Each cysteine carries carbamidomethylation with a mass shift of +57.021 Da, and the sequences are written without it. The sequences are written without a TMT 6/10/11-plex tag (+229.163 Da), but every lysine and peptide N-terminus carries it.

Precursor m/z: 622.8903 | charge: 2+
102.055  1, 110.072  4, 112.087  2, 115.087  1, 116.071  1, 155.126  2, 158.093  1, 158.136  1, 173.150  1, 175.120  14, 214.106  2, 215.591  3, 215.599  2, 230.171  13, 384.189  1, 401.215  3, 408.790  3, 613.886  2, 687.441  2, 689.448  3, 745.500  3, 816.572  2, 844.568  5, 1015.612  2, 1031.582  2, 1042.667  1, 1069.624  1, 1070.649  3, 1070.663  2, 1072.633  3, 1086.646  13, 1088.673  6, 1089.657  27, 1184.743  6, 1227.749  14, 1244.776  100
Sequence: SAKVPER (strong, 85%)
Mods: only the fixed ones
Calculated mass: 1243.7654 Da
Error: +0.5 ppm
Share of listed intensity explained: 59%
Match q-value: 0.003
From protein: Nucleolar and coiled-body phosphoprotein 1 (NOLC1, Q14978)
Protein's organism: Homo sapiens
Residues whose order the peaks leave open: S1-K3, P5-E6
Marked peaks: {"1244.776": "precursor", "175.120": "y1", "230.171": "intact tag", "844.568": "b4", "401.215": "y3", "745.500": "b3", "1070.663": "b6", "112.087": "immonium R-NH3", "613.886": "precursor-H2O++", "816.572": "a4", "384.189": "y3-NH3", "1042.667": "a6", "102.055": "immonium E", "158.093": "y1-NH3"}

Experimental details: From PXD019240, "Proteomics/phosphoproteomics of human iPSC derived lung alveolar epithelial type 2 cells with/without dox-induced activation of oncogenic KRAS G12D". Species: Homo sapiens. Sample details: strain: iPSC line with NKX2-1 GFP and SFTPC tdTomato reporters; material: iPSC-derived alveolar epithelial type 2 cells; genotype: doxycycline-inducible KRAS G12D in AAVS1; extract: whole proteome; tmt mix: doxycycline vs vehicle. Digested with trypsin. Source instrument: Q Exactive HF-X. Fragments with a clear isotope pattern were recalculated as singly charged ions.